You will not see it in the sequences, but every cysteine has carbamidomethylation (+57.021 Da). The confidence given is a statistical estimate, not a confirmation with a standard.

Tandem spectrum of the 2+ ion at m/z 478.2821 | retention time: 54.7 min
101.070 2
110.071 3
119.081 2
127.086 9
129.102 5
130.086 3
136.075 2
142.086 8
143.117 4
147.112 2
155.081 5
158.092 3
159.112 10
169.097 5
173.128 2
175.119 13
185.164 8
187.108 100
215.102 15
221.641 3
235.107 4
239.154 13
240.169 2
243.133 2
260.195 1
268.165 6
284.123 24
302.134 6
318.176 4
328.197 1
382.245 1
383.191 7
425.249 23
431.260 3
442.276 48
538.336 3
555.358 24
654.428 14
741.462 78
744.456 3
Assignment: DVSVIPGIR
Assignment confidence: 99%
Alternatives: -
Mods: none; Formula: C42H74N12O13; Calculated monoisotopic mass: 954.5498 Da; Precursor mass error: -0.2 ppm; Matched intensity: 81%; Bonds covered: 5 of 8; Observed mass: 954.550 Da; Order not shown by the fragments: D1-V2, P6-I8
Ion assignments: 127.09 int. PG-CO | 155.08 int. PG | 158.09 y1-NH3 | 175.12 y1 | 187.11 a2 | 215.10 b2 | 221.64 y4^2 | 268.17 int. IPG | 284.12 b3-H2O | 302.13 b3 | 328.20 y3-NH3 | 383.19 b4-H2O | 425.25 y4-NH3 | 442.28 y4 | 538.34 y5-NH3 | 555.36 y5 | 654.43 y6 | 741.46 y7

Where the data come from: Conditions of this sample: material: cell pellet. The enzyme used for digestion was trypsin. MS used: Q Exactive.